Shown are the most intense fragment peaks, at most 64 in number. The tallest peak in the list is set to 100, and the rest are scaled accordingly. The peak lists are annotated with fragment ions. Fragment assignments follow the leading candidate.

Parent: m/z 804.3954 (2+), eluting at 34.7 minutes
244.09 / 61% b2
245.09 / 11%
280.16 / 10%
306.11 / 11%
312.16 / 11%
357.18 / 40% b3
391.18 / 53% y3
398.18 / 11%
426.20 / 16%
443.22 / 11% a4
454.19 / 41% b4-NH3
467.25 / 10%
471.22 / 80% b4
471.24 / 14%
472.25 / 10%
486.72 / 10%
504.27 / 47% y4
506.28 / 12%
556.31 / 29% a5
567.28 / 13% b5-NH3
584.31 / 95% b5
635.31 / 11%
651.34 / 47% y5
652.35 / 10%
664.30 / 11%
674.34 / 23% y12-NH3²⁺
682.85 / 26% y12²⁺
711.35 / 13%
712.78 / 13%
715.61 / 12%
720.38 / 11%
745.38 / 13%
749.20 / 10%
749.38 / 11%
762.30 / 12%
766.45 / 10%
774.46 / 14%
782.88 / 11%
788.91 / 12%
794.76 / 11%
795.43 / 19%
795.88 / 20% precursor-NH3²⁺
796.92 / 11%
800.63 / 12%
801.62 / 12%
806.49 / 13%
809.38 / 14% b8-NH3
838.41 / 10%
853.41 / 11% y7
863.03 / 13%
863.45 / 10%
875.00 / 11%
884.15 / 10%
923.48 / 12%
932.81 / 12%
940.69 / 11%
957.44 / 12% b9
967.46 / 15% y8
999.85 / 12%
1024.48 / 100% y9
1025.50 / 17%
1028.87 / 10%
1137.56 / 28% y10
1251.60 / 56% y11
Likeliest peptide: DQINIGNAMFIEKD
Est. probability: 99%
Other possibilities: n/a
Modifications: none
Chemical formula: C69H110N18O24S
Monoisotopic mass: 1606.7661 Da
Precursor error: +6.3 ppm
Share of listed intensity explained: 62%

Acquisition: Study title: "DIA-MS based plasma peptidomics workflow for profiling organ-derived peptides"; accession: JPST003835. Organism(s): Mus musculus. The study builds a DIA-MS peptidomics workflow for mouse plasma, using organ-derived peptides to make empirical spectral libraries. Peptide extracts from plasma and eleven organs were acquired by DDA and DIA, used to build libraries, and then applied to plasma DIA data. Sample details: material: pancreas; extract: endogenous peptide extract. Peptides analyzed as is, no protease digest. The mass spectrometer used for acquisition was timsTOF HT.